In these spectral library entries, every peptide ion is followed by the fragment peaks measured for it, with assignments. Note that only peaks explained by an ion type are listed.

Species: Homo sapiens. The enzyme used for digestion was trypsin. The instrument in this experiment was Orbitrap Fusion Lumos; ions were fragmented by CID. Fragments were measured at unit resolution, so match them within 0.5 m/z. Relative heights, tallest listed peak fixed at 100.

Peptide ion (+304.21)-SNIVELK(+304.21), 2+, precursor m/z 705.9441
(392.4 13) <b1>; (451.5 73) <y1>; (506.2 12) <b2>; (564.4 54) <y2>; (591.4 24) <a3>; (619.4 55) <b3>
(693.5 68) <y3>; (694.4 22) <y3 M+1>; (697.1 100) <prec-H2O^2>; (718.5 41) <b4>; (792.5 52) <y4>; (847.5 51) <b5>
(905.6 11) <y5>; (960.6 50) <b6>; (1019.6 20) <y6>
Reliability: 99%

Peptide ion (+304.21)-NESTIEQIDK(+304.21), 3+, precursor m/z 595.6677
(340.4 3) <y3^2>; (404.4 3) <y4^2>; (416.4 7) <b5-H2O^2>; (425.4 9) <b5^2>; (451.4 18) <y1>; (468.9 3) <y5^2>
(489.9 39) <b6^2>; (553.9 39) <b7^2>; (566.4 91) <y2>; (567.5 7) <y2 M+1>; (610.5 100) <b8^2>; (667.7 14) <b9^2>
(679.4 11) <y3>; (680.4 3) <y3 M+1>; (736.4 4) <b4>; (849.4 21) <b5>; (850.4 4) <b5 M+1>; (978.5 6) <b6>
(1106.6 5) <b7>
Reliability: 99%

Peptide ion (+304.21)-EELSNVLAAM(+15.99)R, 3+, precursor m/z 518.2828
(289.3 3) <y5^2>; (322.3 4) <y2>; (393.3 17) <y3>; (394.2 3) <y3 M+1>; (430.4 9) <b5-H2O^2 or y8-H2O^2>; (439.4 8) <y8^2 or b5^2>
(464.3 29) <y4>; (465.2 5) <y4 M+1>; (488.9 100) <b6^2>; (512.5 14) <prec-H2O^3>; (545.5 39) <b7^2>; (563.5 2) <b2>
(577.4 61) <y5>; (580.8 20) <b8^2>; (616.4 7) <b9^2>; (690.0 4) <b10^2>; (877.4 10) <y8 or b5>
Reliability: 99%